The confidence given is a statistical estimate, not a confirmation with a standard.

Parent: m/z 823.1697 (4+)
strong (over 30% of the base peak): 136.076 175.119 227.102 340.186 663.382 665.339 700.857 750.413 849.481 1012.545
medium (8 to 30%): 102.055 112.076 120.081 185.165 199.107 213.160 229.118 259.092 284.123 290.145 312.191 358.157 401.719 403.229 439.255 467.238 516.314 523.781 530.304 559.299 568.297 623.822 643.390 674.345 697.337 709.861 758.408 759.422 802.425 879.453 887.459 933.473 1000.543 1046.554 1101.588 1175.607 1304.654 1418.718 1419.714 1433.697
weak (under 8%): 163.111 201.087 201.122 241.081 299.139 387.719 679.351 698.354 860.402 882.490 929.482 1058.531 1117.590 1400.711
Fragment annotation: 136.076: imm. Y; 750.413: y(6); 849.481: y(7); 1012.545: y(8); 227.102: internal PE; 175.119: y(1); 700.857: b(13)-H2O^2+; 665.339: b(12)-H2O^2+; 340.186: internal PEI; 663.382: y(5); 1175.607: y(9); 403.229: y(3); 467.238: b(8)^2+; 523.781: b(9)^2+; 290.145: y(2); 559.299: b(10)^2+; 516.314: y(4); 1046.554: b(9); 401.719: b(7)^2+; 623.822: b(11)^2+; 1304.654: y(10); 674.345: b(12)^2+; 102.055: imm. E; 709.861: b(13)^2+; 1433.697: y(11); 259.092: internal EE; 933.473: b(8); 229.118: internal VE; 120.081: imm. F; 185.165: internal IV-CO; 879.453: b(16)^2+; 802.425: b(7); 439.255: internal PEIV; 697.337: internal PEIVEE; 199.107: internal PE-CO; 213.160: internal IV; 568.297: internal PEIVE; 1419.714: b(13) M+1; 1418.718: b(13); 358.157: internal VEE; 1400.711: b(13)-H2O; 1117.590: b(10); 201.122: internal TV; 201.087: internal AE; 241.081: internal EE-H2O
Match: GHTVHK[+43.0058]VMIAETAPEIVEEYYVSFLLDR (confidence 0.85)
Chemical formula: C149H229N37O45S
Mass error: +0.2 ppm
Explained intensity: 85%
Cleavages seen: 19 of 27
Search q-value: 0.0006
From protein: Succinate--CoA ligase [ADP-forming] subunit beta 1 (sucC1, Q9KY56)

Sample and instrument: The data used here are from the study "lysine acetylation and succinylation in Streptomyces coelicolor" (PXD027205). The sample was prepared from Streptomyces coelicolor. Recorded for this sample: strain: M145; material: mycelium cells; medium: TSB with 50 mM glucose; time: log phase, 2 days. enzyme=trypsin. Fragmentation: HCD; instrument: Q Exactive HF-X.